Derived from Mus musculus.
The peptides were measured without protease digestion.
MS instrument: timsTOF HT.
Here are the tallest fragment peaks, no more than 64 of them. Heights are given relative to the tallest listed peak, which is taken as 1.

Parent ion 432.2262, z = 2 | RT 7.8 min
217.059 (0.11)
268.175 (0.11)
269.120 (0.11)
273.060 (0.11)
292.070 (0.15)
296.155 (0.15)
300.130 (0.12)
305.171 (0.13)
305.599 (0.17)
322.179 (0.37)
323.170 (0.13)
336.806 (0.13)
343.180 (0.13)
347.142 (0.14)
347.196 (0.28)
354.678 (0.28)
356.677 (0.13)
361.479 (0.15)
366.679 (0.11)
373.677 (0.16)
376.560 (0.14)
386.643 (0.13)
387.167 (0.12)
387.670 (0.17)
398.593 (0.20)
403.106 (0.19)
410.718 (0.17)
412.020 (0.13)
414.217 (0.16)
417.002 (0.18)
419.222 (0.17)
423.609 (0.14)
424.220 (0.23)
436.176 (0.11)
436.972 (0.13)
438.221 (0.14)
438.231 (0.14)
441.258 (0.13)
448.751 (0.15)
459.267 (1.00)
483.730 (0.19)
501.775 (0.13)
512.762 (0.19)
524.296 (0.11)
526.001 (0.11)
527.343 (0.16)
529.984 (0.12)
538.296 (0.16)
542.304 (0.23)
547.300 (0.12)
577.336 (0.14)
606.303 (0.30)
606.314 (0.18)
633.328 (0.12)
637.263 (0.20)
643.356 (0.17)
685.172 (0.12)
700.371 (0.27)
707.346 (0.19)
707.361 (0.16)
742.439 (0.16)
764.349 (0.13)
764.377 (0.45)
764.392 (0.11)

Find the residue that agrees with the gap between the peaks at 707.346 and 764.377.
The distance between the peaks is 57.031, which fits the residue mass of glycine (G), 57.021.

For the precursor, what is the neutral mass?
862.438 Da = 2 × (m/z − 1.00728).

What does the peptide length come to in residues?
Length: 8 residues.

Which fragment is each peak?
459.267,y4
606.303,y5 +M[+15.9949]
707.346,y6 +T
764.377,y7 +G
366.679,b7^2+
441.258,y4-H2O
542.304,y5-CH4SO
643.356,y6-CH4SO
700.371,y7-CH4SO
373.677,y7-H2O^2+
387.167,b4-H2O

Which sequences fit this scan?
VGTM[+15.9949]GNRL (99%)

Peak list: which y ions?
y4, y5, y6 and y7.

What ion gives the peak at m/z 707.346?
The ion observed at m/z 707.346 is y6. It represents the last 6 residues (TMGNRL), charge 1+.

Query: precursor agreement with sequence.
The theoretical value, m/z 432.2238, yields a relative error of +5.5 ppm.